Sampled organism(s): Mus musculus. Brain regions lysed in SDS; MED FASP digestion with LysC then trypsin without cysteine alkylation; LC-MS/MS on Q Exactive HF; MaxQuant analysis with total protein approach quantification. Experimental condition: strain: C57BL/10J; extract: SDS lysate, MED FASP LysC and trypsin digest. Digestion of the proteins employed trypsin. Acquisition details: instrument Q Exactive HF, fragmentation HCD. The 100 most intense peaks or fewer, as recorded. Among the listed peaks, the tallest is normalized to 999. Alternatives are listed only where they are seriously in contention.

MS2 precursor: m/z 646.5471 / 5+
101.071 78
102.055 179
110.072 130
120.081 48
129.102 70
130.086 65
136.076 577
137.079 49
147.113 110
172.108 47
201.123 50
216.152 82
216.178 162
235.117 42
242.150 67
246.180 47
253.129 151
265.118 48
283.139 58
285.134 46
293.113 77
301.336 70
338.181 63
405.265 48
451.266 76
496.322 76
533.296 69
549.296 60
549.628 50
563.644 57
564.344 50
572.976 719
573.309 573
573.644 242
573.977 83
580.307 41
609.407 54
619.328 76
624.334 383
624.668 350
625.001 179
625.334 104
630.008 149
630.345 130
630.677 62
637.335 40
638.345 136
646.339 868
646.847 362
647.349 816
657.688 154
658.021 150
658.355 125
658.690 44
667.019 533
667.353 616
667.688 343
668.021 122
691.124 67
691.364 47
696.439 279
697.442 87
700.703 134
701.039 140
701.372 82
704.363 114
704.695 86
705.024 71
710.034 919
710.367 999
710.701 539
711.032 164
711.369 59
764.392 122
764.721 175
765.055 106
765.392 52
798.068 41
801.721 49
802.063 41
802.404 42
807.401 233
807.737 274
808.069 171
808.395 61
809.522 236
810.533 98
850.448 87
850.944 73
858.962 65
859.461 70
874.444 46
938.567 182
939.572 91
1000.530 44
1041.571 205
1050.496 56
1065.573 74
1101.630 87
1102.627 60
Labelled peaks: 101.071 immonium Q, 102.055 immonium E, 110.072 immonium H, 129.102 y1-H2O, 130.086 y1-NH3, 136.076 immonium Y, 137.079 immonium Y M+1, 147.113 y1, 201.123 b2, 242.150 internal GLA, 246.180 y2, 265.118 internal EY-CO, 283.139 internal PGQ, 293.113 internal EY, 338.181 internal SLH, 405.265 y7++, 451.266 internal ISLH, 496.322 y4, 549.296 b14+++, 549.628 b14+++ M+1, 572.976 b15+++, 573.309 b15+++ M+1, 573.644 b15+++ M+2, 573.977 b15+++ M+3, 609.407 y5, 624.334 b17+++, 624.668 b17+++ M+1, 625.001 b17+++ M+2, 625.334 b17+++ M+3, 667.019 b18+++, 667.353 b18+++ M+1, 667.688 b18+++ M+2, 668.021 b18+++ M+3, 696.439 y6, 697.442 y6 M+1, 710.034 b19+++, 710.367 b19+++ M+1, 710.701 b19+++ M+2, 711.032 b19+++ M+3, 764.392 b20+++, 764.721 b20+++ M+1, 765.055 b20+++ M+2, 765.392 b20+++ M+3, 807.401 b21+++, 807.737 b21+++ M+1, 808.069 b21+++ M+2, 809.522 y7, 810.533 y7 M+1, 850.448 b15-NH3++, 850.944 b15-NH3++ M+1, 858.962 b15++, 859.461 b15++ M+1, 938.567 y8, 939.572 y8 M+1, 1101.630 y9, 1102.627 y9 M+1
Candidate sequences: {"SLRRPETSYRQTGLAPGQEYEISLHIVK": 0.99}
Molecular formula: C142H230N42O44
Theoretical neutral mass: 3227.7051 Da
Precursor error: -1.9 ppm
Backbone bonds with an ion: 13 of 27
Taxon: Mus musculus